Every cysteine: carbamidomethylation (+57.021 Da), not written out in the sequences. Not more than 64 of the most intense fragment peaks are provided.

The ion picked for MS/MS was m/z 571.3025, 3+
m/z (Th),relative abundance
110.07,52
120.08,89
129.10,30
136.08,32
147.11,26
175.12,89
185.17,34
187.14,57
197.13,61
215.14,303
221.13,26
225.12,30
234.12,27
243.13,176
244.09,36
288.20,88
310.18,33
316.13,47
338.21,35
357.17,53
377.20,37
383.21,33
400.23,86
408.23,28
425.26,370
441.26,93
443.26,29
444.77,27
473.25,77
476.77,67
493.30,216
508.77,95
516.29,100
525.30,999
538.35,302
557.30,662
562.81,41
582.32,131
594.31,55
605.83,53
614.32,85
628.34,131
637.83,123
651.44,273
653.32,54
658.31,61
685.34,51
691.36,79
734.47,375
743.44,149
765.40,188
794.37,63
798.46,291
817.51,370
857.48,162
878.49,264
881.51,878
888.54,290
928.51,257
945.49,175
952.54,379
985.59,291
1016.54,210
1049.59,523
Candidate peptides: {"ELLENPAM(+15.99)M(+15.99)LLHLR": 0.99}
Modifications: oxidation on M8 and oxidation on M9 | Formula: C74H126N20O22S2 | Mass error: +3.5 ppm | Explained intensity: 65% | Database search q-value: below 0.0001 | Order not shown by the fragments: E1-L2, L3-E4
Ion assignments: 525.30 is y9-CH4SO^2, 881.51 is y7-CH4SO, 557.30 is y9^2, 1049.59 is y9-CH4SO, 952.54 is y8-CH4SO, 734.47 is y6-CH4SO, 425.26 is y3, 215.14 is a2, 538.35 is y4, 798.46 is y6, 651.44 is y5, 1016.54 is y8, 243.13 is b2, 945.49 is y7, 582.32 is y10-CH4SO^2, 508.77 is y8^2, 441.26 is y7-CH4SO^2, 175.12 is y1, 288.20 is y2, 614.32 is y10^2, 473.25 is y7^2, 476.77 is y8-CH4SO^2, 357.17 is LEN internal, 110.07 is imm H, 316.13 is PAM(+15.99) internal, 338.21 is b3-H2O, 225.12 is b2-H2O, 408.23 is y3-NH3

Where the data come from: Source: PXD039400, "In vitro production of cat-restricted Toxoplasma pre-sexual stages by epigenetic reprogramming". Species in the dataset: Homo sapiens and Toxoplasma gondii RH. Sample conditions: strain: RH AP2XII-1 mAID / AP2XI-2 mAID; material: infected human foreskin fibroblast cells; genotype: AP2XII-1 and AP2XI-2 conditional double knockdown (auxin-inducible degron); treatment: indole-3-acetic acid (AP2 depletion); time: 48 h; medium: DMEM with 10% fetal bovine serum. Protein cleavage by trypsin. Acquisition was done on Q Exactive HF.